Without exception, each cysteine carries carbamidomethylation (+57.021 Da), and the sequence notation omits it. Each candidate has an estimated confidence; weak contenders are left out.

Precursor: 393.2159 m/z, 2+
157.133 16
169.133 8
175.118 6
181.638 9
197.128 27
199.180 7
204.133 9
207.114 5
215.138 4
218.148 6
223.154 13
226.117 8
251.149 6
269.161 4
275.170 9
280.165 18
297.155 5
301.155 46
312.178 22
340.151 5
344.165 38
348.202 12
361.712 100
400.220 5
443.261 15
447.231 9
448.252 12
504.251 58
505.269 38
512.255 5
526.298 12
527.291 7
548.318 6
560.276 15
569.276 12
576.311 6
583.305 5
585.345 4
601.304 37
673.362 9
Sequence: ALPGANSR (very strong)
Chemical formula: C32H56N12O11; Calculated monoisotopic mass: 784.4192 Da; Precursor mass error: -2.4 ppm; Explained intensity: 28%; Bonds covered: 4 of 7; Protein: Heat shock protein 42 (HSP42, Q12329); Neutral mass: 784.417 Da; Peptide ends: one end was not made by the enzyme
Annotation:
157.133 16 a2
169.133 8 ?
175.118 6 y1
181.638 9 ?
197.128 27 ?
199.180 7 ?
204.133 9 ?
207.114 5 ?
215.138 4 ?
218.148 6 ?
223.154 13 ?
226.117 8 internal PGA
251.149 6 ?
269.161 4 ?
275.170 9 ?
280.165 18 ?
297.155 5 ?
301.155 46 y6(2+)
312.178 22 ?
340.151 5 ?
344.165 38 ?
348.202 12 ?
361.712 100 ?
400.220 5 ?
443.261 15 ?
447.231 9 y4
448.252 12 ?
504.251 58 y5
505.269 38 ?
512.255 5 ?
526.298 12 ?
527.291 7 ?
548.318 6 ?
560.276 15 ?
569.276 12 ?
576.311 6 ?
583.305 5 ?
585.345 4 ?
601.304 37 y6
673.362 9 ?

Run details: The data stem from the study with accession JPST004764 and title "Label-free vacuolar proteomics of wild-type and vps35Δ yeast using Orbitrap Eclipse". In terms of species, the sample is from Saccharomyces cerevisiae. Vacuole isolation from stationary-phase cells; digestion with the Preomics iST kit; label-free DDA on an Orbitrap Eclipse with FAIMS (-45/-65 V); Proteome Discoverer search against UniProt yeast, 1% FDR. The sample: strain: BY4741; material: isolated vacuoles; genotype: wild type; time: stationary phase. Digested with trypsin. The instrument was Orbitrap Eclipse, and the fragmentation method was HCD.